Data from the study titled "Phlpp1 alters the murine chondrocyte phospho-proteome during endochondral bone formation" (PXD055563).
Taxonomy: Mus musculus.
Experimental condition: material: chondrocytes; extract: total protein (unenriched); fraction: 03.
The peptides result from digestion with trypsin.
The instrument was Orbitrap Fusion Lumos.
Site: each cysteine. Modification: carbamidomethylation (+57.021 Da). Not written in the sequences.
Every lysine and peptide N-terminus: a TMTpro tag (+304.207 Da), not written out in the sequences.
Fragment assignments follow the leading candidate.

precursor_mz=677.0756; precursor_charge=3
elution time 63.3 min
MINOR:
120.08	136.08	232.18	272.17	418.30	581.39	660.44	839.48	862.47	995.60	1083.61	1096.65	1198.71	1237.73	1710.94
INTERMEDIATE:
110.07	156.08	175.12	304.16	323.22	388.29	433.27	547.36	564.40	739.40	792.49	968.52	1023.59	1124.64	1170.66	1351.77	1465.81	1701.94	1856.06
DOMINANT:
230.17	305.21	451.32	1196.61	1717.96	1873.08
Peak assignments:
* 451.32 = y1 +K
* 564.40 = y2 +L
* 792.49 = y4 +NN
* 995.60 = b3 +KEE
* 1124.64 = b4 +E
* 1237.73 = b5 +I
* 1351.77 = b6 +N
* 1465.81 = b7 +N
* 1096.65 = a4
* 305.21 = cleaved tag
Rank 1: KEEEINNLK (0.99)
Modifications: only the fixed ones; Chemical formula: C71[13C]21H156N16[15N]6O27; Theoretical neutral mass: 2028.2037 Da; Precursor error: +0.6 ppm; Backbone bonds with an ion: 6 of 8; From protein: Rho-associated protein kinase 1 (Rock1, P70335); Position in protein: 977-985; Protein's organism: Mus musculus; Precursor neutral mass: 2028.205 Da; Residues the ladder does not order: K1-E3